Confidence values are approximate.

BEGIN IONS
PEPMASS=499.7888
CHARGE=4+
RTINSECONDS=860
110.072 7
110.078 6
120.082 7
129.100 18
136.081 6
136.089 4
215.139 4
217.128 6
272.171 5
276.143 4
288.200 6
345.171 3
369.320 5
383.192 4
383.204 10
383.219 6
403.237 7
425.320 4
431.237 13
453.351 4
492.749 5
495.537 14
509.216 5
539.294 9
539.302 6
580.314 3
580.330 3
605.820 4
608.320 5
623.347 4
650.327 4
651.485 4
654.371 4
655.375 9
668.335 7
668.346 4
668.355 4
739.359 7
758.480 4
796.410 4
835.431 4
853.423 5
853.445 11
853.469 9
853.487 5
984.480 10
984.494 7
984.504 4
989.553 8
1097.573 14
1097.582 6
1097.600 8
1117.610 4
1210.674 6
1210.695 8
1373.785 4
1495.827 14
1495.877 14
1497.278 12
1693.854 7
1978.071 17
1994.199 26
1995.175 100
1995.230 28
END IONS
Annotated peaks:
* 383.204 = y4
* 539.294 = y6
* 668.335 = y7
* 853.445 = y9
* 984.494 = y10
* 492.749 = y10 2+
* 1097.573 = y11
* 1210.674 = y12
* 655.375 = y13 2+
* 623.347 = y18 3+
* 345.171 = b3
* 650.327 = y7-H2O
* 835.431 = y9-H2O
* 495.537 = prec-NH3 4+
* 110.072 = imm(H)
Leading candidate: KTDKTLVLLMGKEGVHGGL
Assignment confidence: high
Mods: none; Calculated monoisotopic mass: 1995.1187 Da; Intensity explained: 20%; Backbone bonds with an ion: 10 of 18; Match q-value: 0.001; Protein: Profilin-1 (PFN1, P07737); Protein's organism: Homo sapiens; Neutral mass: 1995.126 Da; Order taken from the database: T2-D3, K4-L6, G11-K12, G14-V15, H16-L19

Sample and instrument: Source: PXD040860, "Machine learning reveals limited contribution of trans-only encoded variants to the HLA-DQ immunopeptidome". The sample comes from Homo sapiens. The sample: run type: fraction series; strain: IHW09004; material: HLA-homozygous B lymphoblastoid cells; medium: RPMI with 15% fetal bovine serum and sodium pyruvate; extract: HLA-DQ-bound peptides (SPVL3 antibody affinity eluate); fraction: RP-HPLC fraction 22. Enzyme: none (no digestion step). Acquisition was done on TripleTOF 5600.